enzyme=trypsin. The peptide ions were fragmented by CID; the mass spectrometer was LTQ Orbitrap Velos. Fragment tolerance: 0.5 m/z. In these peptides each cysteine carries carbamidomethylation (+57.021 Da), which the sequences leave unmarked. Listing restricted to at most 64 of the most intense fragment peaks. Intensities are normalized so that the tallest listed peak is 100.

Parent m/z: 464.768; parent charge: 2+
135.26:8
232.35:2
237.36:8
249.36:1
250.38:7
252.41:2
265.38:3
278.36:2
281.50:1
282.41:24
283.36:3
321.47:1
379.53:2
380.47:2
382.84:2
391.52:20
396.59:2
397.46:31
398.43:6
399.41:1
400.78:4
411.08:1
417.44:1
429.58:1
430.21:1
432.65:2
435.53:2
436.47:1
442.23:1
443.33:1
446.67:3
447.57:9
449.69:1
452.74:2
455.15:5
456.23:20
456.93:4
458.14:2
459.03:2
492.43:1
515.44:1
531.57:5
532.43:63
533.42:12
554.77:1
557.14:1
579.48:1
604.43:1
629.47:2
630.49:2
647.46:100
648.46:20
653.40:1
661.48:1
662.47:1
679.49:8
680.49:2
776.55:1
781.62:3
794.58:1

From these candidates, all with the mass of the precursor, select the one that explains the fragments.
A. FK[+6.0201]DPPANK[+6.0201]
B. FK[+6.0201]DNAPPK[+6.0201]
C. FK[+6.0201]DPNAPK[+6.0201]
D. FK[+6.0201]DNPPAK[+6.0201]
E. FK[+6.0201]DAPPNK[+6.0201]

C (FK[+6.0201]DPNAPK[+6.0201]).

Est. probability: 99%
Annotation:
y2: 250.38
y4: 435.53
y5: 532.43
y6: 647.46
y7: 781.62
y7^2: 391.52
b2: 282.41
b3: 397.46
b6: 679.49
y1-H2O: 135.26
y2-H2O: 232.35
y6-H2O: 629.47
b2-NH3: 265.38
parent-H2O^2: 456.23
b3+i: 398.43
y5+i: 533.42
y6+i: 648.46
b6+i: 680.49